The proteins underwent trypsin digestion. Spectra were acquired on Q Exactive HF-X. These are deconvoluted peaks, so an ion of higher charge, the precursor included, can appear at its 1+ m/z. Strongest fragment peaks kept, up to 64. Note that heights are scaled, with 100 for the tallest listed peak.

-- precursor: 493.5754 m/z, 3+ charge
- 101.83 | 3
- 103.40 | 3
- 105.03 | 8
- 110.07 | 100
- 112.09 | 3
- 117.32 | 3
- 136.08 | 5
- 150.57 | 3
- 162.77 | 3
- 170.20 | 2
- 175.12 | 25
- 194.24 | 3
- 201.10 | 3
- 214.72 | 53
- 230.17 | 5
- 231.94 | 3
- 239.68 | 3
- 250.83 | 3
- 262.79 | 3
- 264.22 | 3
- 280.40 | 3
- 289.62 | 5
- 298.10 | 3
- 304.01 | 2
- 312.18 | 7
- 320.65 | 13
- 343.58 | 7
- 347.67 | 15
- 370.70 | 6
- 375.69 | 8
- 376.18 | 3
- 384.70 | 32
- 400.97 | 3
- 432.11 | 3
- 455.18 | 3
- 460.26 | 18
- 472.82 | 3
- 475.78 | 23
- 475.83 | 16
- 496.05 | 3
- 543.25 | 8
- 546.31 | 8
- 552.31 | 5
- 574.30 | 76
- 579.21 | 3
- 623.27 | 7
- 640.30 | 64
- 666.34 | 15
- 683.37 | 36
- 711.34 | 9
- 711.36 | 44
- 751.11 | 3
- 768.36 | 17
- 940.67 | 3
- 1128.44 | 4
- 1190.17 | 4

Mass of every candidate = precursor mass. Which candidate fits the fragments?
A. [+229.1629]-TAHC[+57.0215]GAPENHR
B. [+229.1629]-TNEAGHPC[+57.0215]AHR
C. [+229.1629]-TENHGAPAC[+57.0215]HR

C, [+229.1629]-TENHGAPAC[+57.0215]HR. The number of matched b and y ions is 2 for A, 6 for B and 11 for C.

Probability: 0.99
Fragment assignments: {"immonium H": 110.07, "immonium R-NH3": 112.09, "y(1)+": 175.12, "whole tag": 230.17, "internal C[+57.0215]H": 298.10, "y(2)+": 312.18, "y(5)++": 320.65, "b(4)-NH3++": 347.67, "b(5)-H2O++": 375.69, "b(5)-NH3++": 376.18, "b(5)++": 384.70, "y(3)-NH3+": 455.18, "b(2)+": 460.26, "y(4)+": 543.25, "a(3)+": 546.31, "b(3)+": 574.30, "y(5)-NH3+": 623.27, "y(5)+": 640.30, "a(4)+": 683.37, "y(6)+": 711.34, "b(4)+": 711.36, "y(7)+": 768.36}